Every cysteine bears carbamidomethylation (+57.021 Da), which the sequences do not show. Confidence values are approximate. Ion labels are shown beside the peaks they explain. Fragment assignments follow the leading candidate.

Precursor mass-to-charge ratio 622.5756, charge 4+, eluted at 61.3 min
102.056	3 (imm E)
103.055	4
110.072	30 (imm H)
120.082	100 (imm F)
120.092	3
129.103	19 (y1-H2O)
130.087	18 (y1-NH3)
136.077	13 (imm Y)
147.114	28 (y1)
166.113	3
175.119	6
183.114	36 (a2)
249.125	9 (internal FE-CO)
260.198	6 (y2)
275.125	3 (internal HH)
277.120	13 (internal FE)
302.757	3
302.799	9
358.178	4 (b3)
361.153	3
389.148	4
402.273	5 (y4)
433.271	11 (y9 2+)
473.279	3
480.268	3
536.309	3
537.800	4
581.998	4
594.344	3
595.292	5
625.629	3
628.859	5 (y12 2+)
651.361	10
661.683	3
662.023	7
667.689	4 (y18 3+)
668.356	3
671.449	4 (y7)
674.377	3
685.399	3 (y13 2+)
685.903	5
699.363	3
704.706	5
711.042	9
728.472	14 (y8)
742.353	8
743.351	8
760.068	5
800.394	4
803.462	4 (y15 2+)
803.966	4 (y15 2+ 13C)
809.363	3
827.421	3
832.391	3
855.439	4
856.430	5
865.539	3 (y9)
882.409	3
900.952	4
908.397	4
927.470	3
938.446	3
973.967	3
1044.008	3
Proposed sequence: (-17.03)-QVFEEEHHVLYLDHGGVIAAIK
Confidence: very high, 99%
Mods: cyclisation to pyroglutamate on the N-terminus
Formula: C115H171N29O33
Calculated monoisotopic mass: 2486.2594 Da
Precursor error: +5.6 ppm
Share of listed intensity explained: 66%
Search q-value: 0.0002
Precursor neutral mass: 2486.273 Da

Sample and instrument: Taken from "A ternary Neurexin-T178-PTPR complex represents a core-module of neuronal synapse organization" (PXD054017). Species in the dataset: Mus musculus and Rattus norvegicus. Cleaved with trypsin. The data were collected using HCD fragmentation.